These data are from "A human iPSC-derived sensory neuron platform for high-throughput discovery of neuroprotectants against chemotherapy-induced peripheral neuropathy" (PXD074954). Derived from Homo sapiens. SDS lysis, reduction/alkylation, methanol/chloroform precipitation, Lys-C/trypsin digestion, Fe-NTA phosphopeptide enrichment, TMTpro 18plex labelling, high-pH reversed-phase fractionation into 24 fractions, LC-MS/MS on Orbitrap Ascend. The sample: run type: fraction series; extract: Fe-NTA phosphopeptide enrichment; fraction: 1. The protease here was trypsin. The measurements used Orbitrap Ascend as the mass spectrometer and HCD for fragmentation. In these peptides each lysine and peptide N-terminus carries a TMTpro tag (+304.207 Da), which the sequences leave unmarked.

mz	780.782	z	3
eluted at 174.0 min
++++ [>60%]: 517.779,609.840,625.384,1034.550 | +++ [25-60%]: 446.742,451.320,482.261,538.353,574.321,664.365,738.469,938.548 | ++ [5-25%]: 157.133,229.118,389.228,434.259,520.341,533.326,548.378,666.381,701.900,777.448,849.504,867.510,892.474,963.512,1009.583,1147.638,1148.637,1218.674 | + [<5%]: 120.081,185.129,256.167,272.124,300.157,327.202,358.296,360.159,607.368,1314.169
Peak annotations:
451.32: y1 +K
538.35: y2 +S
625.38: y3 +S
738.47: y4 +I
867.51: y5 +E
938.55: y6 +A
1009.58: y7 +A
434.26: b1 +E
533.33: b2 +V
664.37: b3 +M
777.45: b4 +L
892.47: b5 +D
963.51: b6 +A
1034.55: b7 +A
1147.64: b8 +L
1218.67: b9 +A
520.34: y2-18
607.37: y3-18
849.50: y5-18
157.13: internal-AL-28
185.13: internal-AL
229.12: internal-LD
256.17: internal-AAL
272.12: internal-AAE
300.16: internal-LDA
327.20: internal-AALA
360.16: internal-MLD
1148.64: b8 isotope
Likeliest peptide: EVMLDAALALAAEISSK (99%)
Modifications: only the fixed ones | Formula: C91[13C]14H180N20[15N]4O32S | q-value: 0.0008 | Protein match: Delta(3,5)-Delta(2,4)-dienoyl-CoA isomerase, mitochondrial (ECH1, Q13011) | Location: 251-267 | Residues whose order the peaks leave open: none